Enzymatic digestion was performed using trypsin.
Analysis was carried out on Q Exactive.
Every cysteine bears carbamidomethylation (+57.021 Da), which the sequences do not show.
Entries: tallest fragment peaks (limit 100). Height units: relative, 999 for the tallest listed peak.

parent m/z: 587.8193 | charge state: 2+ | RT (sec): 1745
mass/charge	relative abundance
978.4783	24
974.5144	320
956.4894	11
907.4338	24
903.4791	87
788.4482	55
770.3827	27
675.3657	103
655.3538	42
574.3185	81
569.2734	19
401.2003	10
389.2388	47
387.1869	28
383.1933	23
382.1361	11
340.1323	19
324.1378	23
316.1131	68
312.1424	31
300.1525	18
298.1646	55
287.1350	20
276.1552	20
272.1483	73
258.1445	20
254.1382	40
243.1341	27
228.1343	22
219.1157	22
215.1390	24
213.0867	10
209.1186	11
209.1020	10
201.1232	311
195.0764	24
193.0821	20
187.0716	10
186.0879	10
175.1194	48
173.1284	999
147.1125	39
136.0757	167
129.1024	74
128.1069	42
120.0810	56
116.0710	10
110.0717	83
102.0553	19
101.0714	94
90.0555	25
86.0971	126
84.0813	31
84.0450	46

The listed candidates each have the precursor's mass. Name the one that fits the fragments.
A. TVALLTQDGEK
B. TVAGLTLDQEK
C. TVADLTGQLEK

C - TVADLTGQLEK.

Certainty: almost certain, 99%
Marked peaks: 84.0450 (immonium E-H2O); 84.0813 (immonium K-NH3); 86.0971 (immonium L/I); 101.0714 (immonium Q); 102.0553 (immonium E); 129.1024 (y1-H2O+); 147.1125 (y1+); 173.1284 (a2+); 186.0879 (int(GQ)); 187.0716 (int(AD)); 201.1232 (b2+); 215.1390 (int(LT)); 243.1341 (int(LE)); 258.1445 (y2-H2O+); 276.1552 (y2+); 287.1350 (int(TGQ)); 300.1525 (int(ADL)); 387.1869 (b4+); 389.2388 (y3+); 401.2003 (int(ADLT)); 574.3185 (y5+); 675.3657 (y6+); 788.4482 (y7+); 903.4791 (y8+); 974.5144 (y9+)